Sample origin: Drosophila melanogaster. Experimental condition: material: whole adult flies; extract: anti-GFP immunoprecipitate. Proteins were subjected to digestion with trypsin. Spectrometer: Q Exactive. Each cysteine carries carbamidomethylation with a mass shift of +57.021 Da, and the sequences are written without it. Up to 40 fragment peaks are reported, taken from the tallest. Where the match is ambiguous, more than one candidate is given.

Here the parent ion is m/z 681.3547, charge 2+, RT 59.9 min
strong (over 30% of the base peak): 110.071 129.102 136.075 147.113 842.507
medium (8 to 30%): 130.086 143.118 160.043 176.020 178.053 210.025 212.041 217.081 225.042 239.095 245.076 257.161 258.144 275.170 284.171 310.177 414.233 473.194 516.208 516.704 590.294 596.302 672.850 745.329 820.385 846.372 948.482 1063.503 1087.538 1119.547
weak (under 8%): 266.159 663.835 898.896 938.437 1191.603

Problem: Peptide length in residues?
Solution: Length: 11 residues.

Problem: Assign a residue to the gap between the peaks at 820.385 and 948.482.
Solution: Here the gap is 128.097, a match for lysine (K) with its residue mass of 128.095.

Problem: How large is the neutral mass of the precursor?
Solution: Neutral mass = 2 × (m/z − 1.00728) = 1360.695 Da.

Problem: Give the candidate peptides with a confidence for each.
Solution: GLKDKTEWEQK (very high, 99%)

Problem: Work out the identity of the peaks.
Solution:
y1-18: 129.102
y1-17: 130.086
a2: 143.118
y1: 147.113
y2-18: 257.161
y2-17: 258.144
y2: 275.170
b4: 414.233
y4: 590.294
y9^2+: 596.302
prec-17^2+: 672.850
y6: 820.385
y7: 948.482
y8: 1063.503
b9: 1087.538
y9: 1191.603

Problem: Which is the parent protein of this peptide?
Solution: High mobility group protein Z (HmgZ, Q06943), residues 46 to 56.

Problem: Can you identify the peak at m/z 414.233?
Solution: m/z 414.233 corresponds to b4, i.e. the first 4 residues (GLKD), charge 1+.